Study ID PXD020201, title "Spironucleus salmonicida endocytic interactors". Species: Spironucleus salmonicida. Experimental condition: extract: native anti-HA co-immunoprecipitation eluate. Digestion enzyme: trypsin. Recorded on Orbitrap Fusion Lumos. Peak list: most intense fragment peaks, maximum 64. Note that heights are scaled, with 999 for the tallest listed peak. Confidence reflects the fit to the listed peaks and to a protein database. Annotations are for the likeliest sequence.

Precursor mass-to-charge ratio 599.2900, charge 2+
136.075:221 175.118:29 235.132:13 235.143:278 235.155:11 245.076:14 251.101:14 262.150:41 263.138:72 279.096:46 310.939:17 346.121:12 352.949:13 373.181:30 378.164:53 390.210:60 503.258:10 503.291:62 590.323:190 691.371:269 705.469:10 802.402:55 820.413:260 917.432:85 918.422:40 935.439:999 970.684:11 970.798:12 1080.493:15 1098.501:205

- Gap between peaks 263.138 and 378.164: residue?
  The residue matching the gap of 115.026 is aspartate (D), residue mass 115.027.

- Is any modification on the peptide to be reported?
  No, there is none to report.

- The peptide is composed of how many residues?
  10 amino acid residues.

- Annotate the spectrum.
  y1+ at 175.118, y2+ at 262.150, y3+ at 390.210, y4+ at 503.291, y5+ at 590.323, y6+ at 691.371, y7+ at 820.413, y8+ at 935.439, y9+ at 1098.501, b2+ at 263.138, b3+ at 378.164, y3-NH3+ at 373.181, y7-H2O+ at 802.402, y8-H2O+ at 917.432, y9-H2O+ at 1080.493, b8-H2O+ at 918.422, a2+ at 235.143, DE internal at 245.076, YD-CO internal at 251.101, YD internal at 279.096, DET internal at 346.121, immonium Y at 136.075

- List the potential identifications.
  VYDETSLQSR
Estimated confidence: firm, 99%

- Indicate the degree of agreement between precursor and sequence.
  The theoretical value, m/z 599.2909, yields a relative error of -1.6 ppm.

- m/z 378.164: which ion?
  For m/z 378.164, the assignment is b3+: the first 3 residues (VYD), charge 1+.